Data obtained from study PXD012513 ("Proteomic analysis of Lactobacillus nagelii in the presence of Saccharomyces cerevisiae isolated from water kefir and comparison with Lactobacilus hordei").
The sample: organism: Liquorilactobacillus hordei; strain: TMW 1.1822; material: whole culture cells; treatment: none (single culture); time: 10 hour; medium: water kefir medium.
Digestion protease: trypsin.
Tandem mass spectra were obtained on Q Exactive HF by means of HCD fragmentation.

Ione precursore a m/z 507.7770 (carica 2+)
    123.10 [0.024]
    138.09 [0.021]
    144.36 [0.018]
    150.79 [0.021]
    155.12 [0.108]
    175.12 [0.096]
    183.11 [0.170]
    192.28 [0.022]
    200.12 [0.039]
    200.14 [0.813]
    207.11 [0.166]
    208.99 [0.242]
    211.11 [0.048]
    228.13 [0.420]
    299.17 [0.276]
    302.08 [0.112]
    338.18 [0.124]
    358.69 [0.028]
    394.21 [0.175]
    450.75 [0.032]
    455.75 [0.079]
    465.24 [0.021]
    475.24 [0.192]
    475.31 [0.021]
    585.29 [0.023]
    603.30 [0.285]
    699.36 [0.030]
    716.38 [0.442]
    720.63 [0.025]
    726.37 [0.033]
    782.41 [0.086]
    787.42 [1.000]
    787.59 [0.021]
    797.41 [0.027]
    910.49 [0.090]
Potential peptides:
1. NLALQHYR | 0.99
Elemental formula: C45H71N15O12 | Theoretical neutral mass: 1013.5407 Da | Matched intensity: 75% | Bonds covered: 7 of 7 | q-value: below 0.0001 | Species: Liquorilactobacillus hordei | Observed mass: 1013.539 Da
Marked peaks:
787.42,y6
200.14,a2
716.38,y5
228.13,b2
603.30,y4
299.17,b3
475.24,y3
394.21,y6²⁺
338.18,y2
175.12,y1
211.11,b2-NH3
450.75,y7²⁺
699.36,y5-NH3
358.69,y5²⁺
585.29,y4-H2O